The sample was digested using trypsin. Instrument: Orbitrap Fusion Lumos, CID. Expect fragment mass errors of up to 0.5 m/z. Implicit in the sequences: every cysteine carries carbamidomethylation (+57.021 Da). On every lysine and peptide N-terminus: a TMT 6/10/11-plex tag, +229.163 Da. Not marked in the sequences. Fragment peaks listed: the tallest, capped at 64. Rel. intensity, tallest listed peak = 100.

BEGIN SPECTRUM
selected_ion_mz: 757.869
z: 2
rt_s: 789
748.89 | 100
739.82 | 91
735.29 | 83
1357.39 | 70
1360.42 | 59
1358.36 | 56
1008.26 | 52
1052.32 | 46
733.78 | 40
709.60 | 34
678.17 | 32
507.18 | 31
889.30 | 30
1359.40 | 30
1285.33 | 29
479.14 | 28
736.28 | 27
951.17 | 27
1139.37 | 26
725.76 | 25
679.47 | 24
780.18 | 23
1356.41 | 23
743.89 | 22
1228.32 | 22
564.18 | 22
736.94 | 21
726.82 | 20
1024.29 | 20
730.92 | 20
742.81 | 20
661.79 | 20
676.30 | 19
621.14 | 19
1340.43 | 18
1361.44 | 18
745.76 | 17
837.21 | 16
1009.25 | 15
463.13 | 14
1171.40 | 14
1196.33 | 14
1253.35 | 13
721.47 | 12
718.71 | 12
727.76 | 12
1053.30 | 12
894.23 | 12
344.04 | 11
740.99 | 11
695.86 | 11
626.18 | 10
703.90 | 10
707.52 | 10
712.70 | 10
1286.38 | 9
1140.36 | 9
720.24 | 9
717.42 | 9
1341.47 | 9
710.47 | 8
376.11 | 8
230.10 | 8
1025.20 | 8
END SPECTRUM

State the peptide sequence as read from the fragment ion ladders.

Charge 2+ and m/z 757.869 put the neutral mass of the precursor at 1513.723 Da.

From the C-terminus, the y series, with water plus one proton (19.018) as its origin:
y 376.11: +357.09 = possibly K(+229.16)
y 463.13: +87.02 = S
y 626.18: +163.05 = Y
y 780.18: +154.00 = a gap that may be G + P (this step gives no order)
y 837.21: +57.03 = G
y 894.23: +57.02 = G
y 951.17: +56.94 = G
y 1008.26: +57.09 = G
y 1171.40: +163.14 = Y
y 1228.32: +56.92 = G
Step from the final y ion to the whole peptide (MH+): 286.41 = G with the terminal +229.16

b series from the N-terminal end, starting value H+ (1.007):
b 344.04: +343.03 = possibly N, or G + G, after taking off the terminal +229.16
b 507.18: +163.14 = Y
b 564.18: +57.00 = G
b 621.14: +56.96 = G
b 678.17: +57.03 = G
b 735.29: +57.12 = G
b 889.30: +154.01 = a gap that may be G + P (this step gives no order)
b 1052.32: +163.02 = Y
b 1139.37: +87.05 = S
b 1196.33: +56.96 = G
b 1253.35: +57.02 = G
b 1340.43: +87.08 = S
Delta mass, final b ion to full peptide (MH+ minus water): 156.29 = R

Partial sequence: GGYGGGG<154.01>YSGGSR.

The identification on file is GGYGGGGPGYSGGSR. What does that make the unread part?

- PG: calculated 154.074, observed 154.01
Whole peptide: calculated 1513.711 Da, measured 1513.723.

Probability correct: 0.99
Fragment ions:
parent-H2O++	748.89
b7	735.29
y12	1008.26
b10	1052.32
b6	678.17
b3	507.18
b9	889.30
a3	479.14
b7 13C	736.28
y11	951.17
b11	1139.37
y8	780.18
y14	1228.32
b4	564.18
b5	621.14
b14	1340.43
y9	837.21
y12 13C	1009.25
y5	463.13
y13	1171.40
b12	1196.33
b13	1253.35
b10 13C	1053.30
y10	894.23
b2	344.04
y6	626.18
b11 13C	1140.36
b14 13C	1341.47
y4	376.11